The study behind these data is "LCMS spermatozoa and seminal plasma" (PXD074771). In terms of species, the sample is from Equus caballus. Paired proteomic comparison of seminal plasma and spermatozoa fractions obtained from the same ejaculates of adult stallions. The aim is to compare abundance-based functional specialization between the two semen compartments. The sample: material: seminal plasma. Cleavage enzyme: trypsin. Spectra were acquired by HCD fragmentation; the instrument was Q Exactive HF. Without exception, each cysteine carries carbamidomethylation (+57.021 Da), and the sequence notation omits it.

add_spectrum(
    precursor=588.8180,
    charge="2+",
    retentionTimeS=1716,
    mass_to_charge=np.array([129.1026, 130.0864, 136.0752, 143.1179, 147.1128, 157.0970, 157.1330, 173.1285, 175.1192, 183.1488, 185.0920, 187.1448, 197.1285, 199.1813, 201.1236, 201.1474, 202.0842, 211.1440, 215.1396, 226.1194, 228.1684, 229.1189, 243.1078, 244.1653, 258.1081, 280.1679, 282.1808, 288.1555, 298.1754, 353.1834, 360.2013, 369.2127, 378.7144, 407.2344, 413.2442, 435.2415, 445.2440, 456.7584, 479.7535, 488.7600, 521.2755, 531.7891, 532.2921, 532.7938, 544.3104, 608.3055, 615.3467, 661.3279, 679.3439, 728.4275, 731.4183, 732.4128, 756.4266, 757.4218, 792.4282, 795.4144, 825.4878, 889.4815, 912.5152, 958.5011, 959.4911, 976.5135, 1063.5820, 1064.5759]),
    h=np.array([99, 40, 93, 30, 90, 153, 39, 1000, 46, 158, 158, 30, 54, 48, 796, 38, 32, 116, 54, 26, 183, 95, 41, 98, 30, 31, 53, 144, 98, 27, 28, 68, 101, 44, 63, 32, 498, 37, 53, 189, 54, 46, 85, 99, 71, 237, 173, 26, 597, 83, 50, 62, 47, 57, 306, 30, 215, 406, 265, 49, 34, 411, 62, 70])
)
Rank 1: TVSPLASNM[+15.9949]LK
P(correct): 0.99
Elemental formula: C50H89N13O17S; Calculated mass: 1175.6220 Da; Explained intensity: 80%; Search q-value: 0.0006; Precursor neutral mass: 1175.621 Da; Stretches of unproven order: T1-V2, M9-L10
Labelled peaks:
y1: 147.1128
y3: 407.2344
y4: 521.2755
y5: 608.3055
y6: 679.3439
y7: 792.4282
y8: 889.4815
y8^2+: 445.2440
y9: 976.5135
y9^2+: 488.7600
b2: 201.1236
b3: 288.1555
y1-H2O: 129.1026
y1-NH3: 130.0864
y5-CH4SO: 544.3104
y6-CH4SO: 615.3467
y6-H2O: 661.3279
y7-CH4SO: 728.4275
y8-CH4SO: 825.4878
y8-CH4SO^2+: 413.2442
y9-CH4SO: 912.5152
y9-H2O: 958.5011
y9-NH3: 959.4911
y9-CH4SO^2+: 456.7584
y9-H2O^2+: 479.7535
a2: 173.1285
internal-SP-CO: 157.0970
internal-PL-CO: 183.1488
internal-SP: 185.0920
internal-SN: 202.0842
internal-PL: 211.1440
internal-SPL-H2O: 280.1679
internal-PLA: 282.1808
internal-SPL: 298.1754
internal-SPLA: 369.2127